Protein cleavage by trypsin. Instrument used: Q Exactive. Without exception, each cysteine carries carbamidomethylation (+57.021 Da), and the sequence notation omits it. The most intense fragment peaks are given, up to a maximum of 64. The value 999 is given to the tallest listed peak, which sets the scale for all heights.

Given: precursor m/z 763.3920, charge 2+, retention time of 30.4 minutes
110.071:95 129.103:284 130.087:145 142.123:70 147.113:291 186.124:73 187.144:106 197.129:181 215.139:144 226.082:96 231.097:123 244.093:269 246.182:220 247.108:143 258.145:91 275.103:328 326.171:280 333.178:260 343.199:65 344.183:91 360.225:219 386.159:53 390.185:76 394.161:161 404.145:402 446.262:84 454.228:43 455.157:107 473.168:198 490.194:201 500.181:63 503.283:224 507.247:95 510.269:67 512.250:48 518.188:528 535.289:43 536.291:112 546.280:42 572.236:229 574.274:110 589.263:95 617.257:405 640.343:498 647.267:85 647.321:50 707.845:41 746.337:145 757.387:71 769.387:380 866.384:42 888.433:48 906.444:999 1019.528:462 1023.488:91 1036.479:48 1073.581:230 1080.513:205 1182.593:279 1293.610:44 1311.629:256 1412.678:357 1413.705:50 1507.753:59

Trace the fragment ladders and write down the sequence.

Precursor: m/z 763.3920; charge: 2+; neutral mass: 1524.769 Da.

y ladder from the C-terminus, baseline water + proton = 19.018:
y1 147.113: +128.095 = K
y? 333.178: +186.065 = a gap that fits W, or A + D, or E + G (order open)
y? 446.262: +113.084 = L/I
y? 503.283: +57.021 = G
y? 640.343: +137.060 = H
y? 769.387: +129.044 = E
y? 906.444: +137.057 = H
y? 1019.528: +113.084 = L/I
y? 1182.593: +163.065 = Y
y? 1311.629: +129.036 = E
y? 1412.678: +101.049 = T
Step from the last y ion to MH+: 113.10 = L/I

b ladder from the N-terminus, baseline proton = 1.007:
b2 215.139: +214.132 = a gap that fits L/I + T (order open)
b3 344.183: +129.044 = E
b4 507.247: +163.064 = Y
b6 757.387: +250.140 = a gap that fits H + L/I (order open)
b8 1023.488: +266.101 = a gap that fits E + H (order open)
b9 1080.513: +57.025 = G

Partial sequence: LTEYLHEHGL[186.065 Da]K. L stands for leucine or isoleucine, which have the same mass.

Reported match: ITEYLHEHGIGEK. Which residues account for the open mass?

Gap 186.065 -> GE (186.064)
The peptide's calculated mass is 1524.757 Da.

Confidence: high
Ions assigned:
| m/z | ion |
|---|---|
| 110.07 | imm(H) |
| 129.10 | y_1-H2O+ |
| 130.09 | y_1-NH3+ |
| 147.11 | y_1+ |
| 187.14 | a_2+ |
| 197.13 | b_2-H2O+ |
| 215.14 | b_2+ |
| 231.10 | TE internal |
| 258.15 | y_2-H2O+ |
| 326.17 | b_3-H2O+ |
| 333.18 | y_3+ |
| 344.18 | b_3+ |
| 394.16 | TEY internal |
| 446.26 | y_4+ |
| 503.28 | y_5+ |
| 507.25 | b_4+ |
| 510.27 | y_9++ |
| 512.25 | b_8++ |
| 640.34 | y_6+ |
| 647.32 | y_11-H2O++ |
| 757.39 | b_6+ |
| 769.39 | y_7+ |
| 888.43 | y_8-H2O+ |
| 906.44 | y_8+ |
| 1019.53 | y_9+ |
| 1023.49 | b_8+ |
| 1080.51 | b_9+ |
| 1182.59 | y_10+ |
| 1311.63 | y_11+ |
| 1412.68 | y_12+ |